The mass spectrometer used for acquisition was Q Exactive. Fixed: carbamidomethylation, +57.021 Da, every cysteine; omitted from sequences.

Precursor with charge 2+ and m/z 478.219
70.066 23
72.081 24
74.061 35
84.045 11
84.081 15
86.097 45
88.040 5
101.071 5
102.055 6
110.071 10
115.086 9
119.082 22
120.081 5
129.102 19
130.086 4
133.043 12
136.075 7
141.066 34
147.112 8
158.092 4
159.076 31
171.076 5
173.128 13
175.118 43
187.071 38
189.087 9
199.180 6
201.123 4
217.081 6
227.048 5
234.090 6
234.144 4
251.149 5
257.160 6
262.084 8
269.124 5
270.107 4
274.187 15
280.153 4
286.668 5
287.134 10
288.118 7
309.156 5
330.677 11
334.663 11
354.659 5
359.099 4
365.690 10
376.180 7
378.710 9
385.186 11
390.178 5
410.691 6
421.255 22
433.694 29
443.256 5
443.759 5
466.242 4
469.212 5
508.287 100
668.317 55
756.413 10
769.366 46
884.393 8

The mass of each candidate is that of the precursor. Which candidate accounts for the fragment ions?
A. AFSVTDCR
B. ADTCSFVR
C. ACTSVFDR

Candidate B: ADTCSFVR.

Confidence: confident
Ions assigned: 72.081: Imm-V; 74.061: Imm-T; 88.040: Imm-D; 120.081: Imm-F; 133.043: Imm-C(cam); 158.092: y(1)-NH3; 159.076: a(2); 175.118: y(1); 187.071: b(2); 189.087: internal-DT-CO; 217.081: internal-DT; 234.090: internal-TC-CO; 257.160: y(2)-NH3; 262.084: internal-TC; 270.107: b(3)-H2O; 274.187: y(2); 288.118: b(3); 334.663: y(5)²⁺; 376.180: y(6)-H2O²⁺; 385.186: y(6)²⁺; 421.255: y(3); 433.694: y(7)-H2O²⁺; 469.212: precursor-H2O²⁺; 508.287: y(4); 668.317: y(5); 769.366: y(6); 884.393: y(7)